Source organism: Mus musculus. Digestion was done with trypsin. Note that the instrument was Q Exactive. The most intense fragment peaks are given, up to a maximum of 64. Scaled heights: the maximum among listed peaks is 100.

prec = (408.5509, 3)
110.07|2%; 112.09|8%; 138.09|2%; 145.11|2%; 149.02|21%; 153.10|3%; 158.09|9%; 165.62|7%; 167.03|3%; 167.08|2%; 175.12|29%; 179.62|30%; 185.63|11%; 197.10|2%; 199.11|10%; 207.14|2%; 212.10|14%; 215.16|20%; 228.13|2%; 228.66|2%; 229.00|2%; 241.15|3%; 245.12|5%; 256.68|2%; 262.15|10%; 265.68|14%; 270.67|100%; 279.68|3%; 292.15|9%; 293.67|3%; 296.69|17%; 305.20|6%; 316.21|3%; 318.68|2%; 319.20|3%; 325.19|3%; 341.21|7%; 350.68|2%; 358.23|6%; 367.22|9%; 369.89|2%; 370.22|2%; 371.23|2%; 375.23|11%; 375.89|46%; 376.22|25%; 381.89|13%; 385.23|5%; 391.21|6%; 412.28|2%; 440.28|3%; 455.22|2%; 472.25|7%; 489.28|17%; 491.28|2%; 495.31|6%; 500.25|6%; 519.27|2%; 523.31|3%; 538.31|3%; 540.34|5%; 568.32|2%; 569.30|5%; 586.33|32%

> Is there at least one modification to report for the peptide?
Yes. Present: an iTRAQ 4-plex tag on the N-terminus and phosphorylation on T4.

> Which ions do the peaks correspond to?
175.12 y1 +R | 262.15 y2 +S | 375.23 y3 +L | 489.28 y4 +N | 586.33 y5 +P | 293.67 y5^2+ | 358.23 b2 +[+144.1021]-GR | 179.62 b2^2+ | 158.09 y1-NH3 | 245.12 y2-NH3 | 472.25 y4-NH3 | 568.32 y5-H2O | 569.30 y5-NH3 | 341.21 b2-NH3 | 440.28 b3-NH3 | 540.34 b4-H3PO4 | 270.67 b4-H3PO4^2+ | 319.20 b5-H3PO4^2+ | 376.22 b6-H3PO4^2+ | 375.89 precursor-H3PO4^3+ | 212.10 int PN | 228.13 int NL | 325.19 int PNL | 112.09 Imm-R-NH3 | 145.11 whole tag

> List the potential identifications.
[+144.1021]-GRVT[+79.9663]PNLSR
Chance of being right: 0.99

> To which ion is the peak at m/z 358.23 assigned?
The ion at m/z 358.23 is b2, corresponding to the first 2 residues (GR), charge 1+.

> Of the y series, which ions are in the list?
y1, y2, y3, y4 and y5.

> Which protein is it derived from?
Protein Aster-A (Gramd1a, Q8VEF1), residues 276 to 284.